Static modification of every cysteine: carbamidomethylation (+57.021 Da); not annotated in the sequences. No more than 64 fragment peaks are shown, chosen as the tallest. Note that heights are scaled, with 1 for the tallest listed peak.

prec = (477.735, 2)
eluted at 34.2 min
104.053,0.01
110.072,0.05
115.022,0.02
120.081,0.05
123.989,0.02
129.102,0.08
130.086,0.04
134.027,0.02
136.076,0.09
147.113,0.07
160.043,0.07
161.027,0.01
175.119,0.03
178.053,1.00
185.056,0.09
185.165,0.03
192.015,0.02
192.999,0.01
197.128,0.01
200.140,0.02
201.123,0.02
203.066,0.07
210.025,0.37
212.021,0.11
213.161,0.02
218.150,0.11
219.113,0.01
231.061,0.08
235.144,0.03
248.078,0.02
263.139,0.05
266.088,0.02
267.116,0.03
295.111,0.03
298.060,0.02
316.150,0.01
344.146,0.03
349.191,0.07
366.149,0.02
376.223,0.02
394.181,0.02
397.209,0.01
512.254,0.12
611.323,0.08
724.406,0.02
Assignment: DDLVYMAK, 99%
Modified residues: none; Theoretical neutral mass: 953.4528 Da; Intensity explained: 31%; Backbone bonds with an ion: 6 of 7; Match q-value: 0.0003
Fragment annotation:
y4 512.254
y2 218.150
immonium Y 136.076
y5 611.323
y1-H2O 129.102
b2 231.061
a2 203.066
y1 147.113
y3 349.191
y1-NH3 130.086
b3 344.146
internal LVY 376.223
y6 724.406
y2-H2O 200.140
y2-NH3 201.123
internal VYM 394.181
internal YMA 366.149
immonium M 104.053
a3 316.150

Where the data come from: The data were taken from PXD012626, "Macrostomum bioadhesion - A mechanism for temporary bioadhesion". Species: Macrostomum lignano. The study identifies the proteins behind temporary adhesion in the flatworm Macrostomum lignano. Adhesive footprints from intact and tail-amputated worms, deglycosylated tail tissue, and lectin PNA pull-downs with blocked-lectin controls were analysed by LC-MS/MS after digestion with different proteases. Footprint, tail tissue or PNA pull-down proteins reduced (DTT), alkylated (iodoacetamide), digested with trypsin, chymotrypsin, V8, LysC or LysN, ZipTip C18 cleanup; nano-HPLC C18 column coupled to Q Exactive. Conditions of this sample: strain: DV1; material: tail tissue; extract: deglycosylated. Peptides were produced with trypsin as the protease. MS/MS on Q Exactive, fragmentation by HCD.